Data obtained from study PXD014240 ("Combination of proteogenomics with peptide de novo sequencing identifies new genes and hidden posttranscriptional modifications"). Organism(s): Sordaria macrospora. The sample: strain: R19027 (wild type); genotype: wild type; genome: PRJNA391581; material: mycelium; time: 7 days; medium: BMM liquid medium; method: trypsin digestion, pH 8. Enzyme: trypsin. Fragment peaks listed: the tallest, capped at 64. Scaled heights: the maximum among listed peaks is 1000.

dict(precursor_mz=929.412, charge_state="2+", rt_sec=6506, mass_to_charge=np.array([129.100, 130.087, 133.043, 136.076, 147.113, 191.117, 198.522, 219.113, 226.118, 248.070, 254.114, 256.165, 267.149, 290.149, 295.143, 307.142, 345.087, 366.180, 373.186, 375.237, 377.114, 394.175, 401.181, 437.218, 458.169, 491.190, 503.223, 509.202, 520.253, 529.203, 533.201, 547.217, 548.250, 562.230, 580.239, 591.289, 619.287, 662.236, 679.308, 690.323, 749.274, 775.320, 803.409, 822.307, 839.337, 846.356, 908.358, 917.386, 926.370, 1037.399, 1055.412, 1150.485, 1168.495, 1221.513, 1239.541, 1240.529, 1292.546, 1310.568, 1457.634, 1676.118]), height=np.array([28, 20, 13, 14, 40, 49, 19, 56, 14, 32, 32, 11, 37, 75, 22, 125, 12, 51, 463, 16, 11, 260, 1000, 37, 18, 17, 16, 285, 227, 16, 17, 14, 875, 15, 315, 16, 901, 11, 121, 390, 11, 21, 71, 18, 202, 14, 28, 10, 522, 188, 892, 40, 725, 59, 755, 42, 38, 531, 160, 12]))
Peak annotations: y1 +K (147.113) | y2 +C[Carbamidomethyl] (307.142) | y3 +S (394.175) | y4 +D (509.202) | y5 +A (580.239) | y6 +V (679.308) | y7 +C[Carbamidomethyl] (839.337) | y8 +S (926.370) | y9 +E (1055.412) | y10 +I (1168.495) | y11 +A (1239.541) | y12 +A (1310.568) | y13 +F (1457.634) | b3 +[Gln->pyro-Glu]-QAA (254.114) | b4 +F (401.181) | b5 +F (548.250) | b6 +A (619.287) | b7 +A (690.323) | b8 +I (803.409) | y1-H2O (129.100) | y1-NH3 (130.087) | y4-H2O (491.190) | y5-H2O (562.230) | y7-NH3 (822.307) | y8-H2O (908.358) | y9-H2O (1037.399) | y10-H2O (1150.485) | y11-H2O (1221.513) | a3 (226.118) | a4 (373.186) | a5 (520.253) | a6 (591.289) | internal-AF-CO (191.117) | internal-AF (219.113) | internal-SC[Carbamidomethyl] (248.070) | internal-AAI (256.165) | internal-FF-CO (267.149) | internal-AAF (290.149) | internal-FF (295.143) | internal-AFF (366.180) | internal-ESC[Carbamidomethyl] (377.114) | internal-AAFF (437.218) | C(cam) immonium (133.043)
Call: [Gln->pyro-Glu]-QAAFFAAIESC[Carbamidomethyl]VADSC[Carbamidomethyl]K [secure]
Elemental formula: C80H120N20O27S2
Calculated monoisotopic mass: 1856.8073 Da
Measured neutral mass: 1856.809 Da
Residues the ladder does not order: Q1-A3